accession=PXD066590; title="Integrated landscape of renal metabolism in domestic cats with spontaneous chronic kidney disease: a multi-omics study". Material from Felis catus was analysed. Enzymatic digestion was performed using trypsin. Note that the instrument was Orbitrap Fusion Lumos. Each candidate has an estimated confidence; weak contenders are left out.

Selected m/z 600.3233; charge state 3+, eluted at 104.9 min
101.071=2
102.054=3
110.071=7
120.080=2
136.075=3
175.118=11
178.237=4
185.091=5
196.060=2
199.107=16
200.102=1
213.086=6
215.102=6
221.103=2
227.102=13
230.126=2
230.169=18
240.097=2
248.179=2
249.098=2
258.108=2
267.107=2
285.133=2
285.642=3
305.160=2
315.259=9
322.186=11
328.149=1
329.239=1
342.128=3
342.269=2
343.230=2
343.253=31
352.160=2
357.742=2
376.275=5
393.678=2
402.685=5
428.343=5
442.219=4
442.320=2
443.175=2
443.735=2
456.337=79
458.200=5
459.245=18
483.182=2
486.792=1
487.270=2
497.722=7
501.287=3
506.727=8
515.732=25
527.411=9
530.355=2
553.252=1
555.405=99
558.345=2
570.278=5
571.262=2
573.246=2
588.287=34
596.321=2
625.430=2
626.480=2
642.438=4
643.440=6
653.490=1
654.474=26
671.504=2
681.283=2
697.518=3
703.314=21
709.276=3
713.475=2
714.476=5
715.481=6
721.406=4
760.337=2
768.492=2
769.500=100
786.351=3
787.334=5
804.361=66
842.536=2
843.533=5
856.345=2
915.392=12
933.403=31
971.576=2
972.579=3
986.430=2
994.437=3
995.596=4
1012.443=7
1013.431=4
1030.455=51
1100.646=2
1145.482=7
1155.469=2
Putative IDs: {"[+229.1629]-LLVVDPETDEHFR": "high"}
PTMs: a TMT 6/10/11-plex tag on the N-terminus; Formula: C78[13C]4H128N19[15N]O25; Calculated monoisotopic mass: 1797.9464 Da; Cleavages seen: 12 of 12; Measured neutral mass: 1797.948 Da
Peak annotations: y1 = 175.118, y2 = 322.186, y3 = 459.245, y3^2 = 230.126, y4 = 588.287, y5 = 703.314, y5^2 = 352.160, y6 = 804.361, y6^2 = 402.685, y7 = 933.403, y8 = 1030.455, y8^2 = 515.732, y9 = 1145.482, y9^2 = 573.246, b1 = 343.253, b2 = 456.337, b3 = 555.405, b4 = 654.474, b5 = 769.500, b7 = 995.596, y2-NH3 = 305.160, y3-NH3 = 442.219, y4-H2O = 570.278, y4-NH3 = 571.262, y4-H2O^2 = 285.642, y6-H2O = 786.351, y6-NH3 = 787.334, y6-H2O^2 = 393.678, y7-H2O = 915.392, y7-H2O^2 = 458.200, y8-H2O = 1012.443, y8-NH3 = 1013.431, y8-H2O^2 = 506.727, a1 = 315.259, a2 = 428.343, a3 = 527.411, a4 = 626.480, int DP-CO = 185.091, int PE-CO = 199.107, int DP = 213.086, int VD = 215.102, int PE = 227.102, int EH-H2O = 249.098, int EH = 267.107, int HF = 285.133, int PET = 328.149, int DPE = 342.128, int DPET = 443.175, int TDEH = 483.182, int PETDEH = 709.276, immonium E = 102.054, immonium H = 110.071, immonium F = 120.080, cleaved tag = 230.169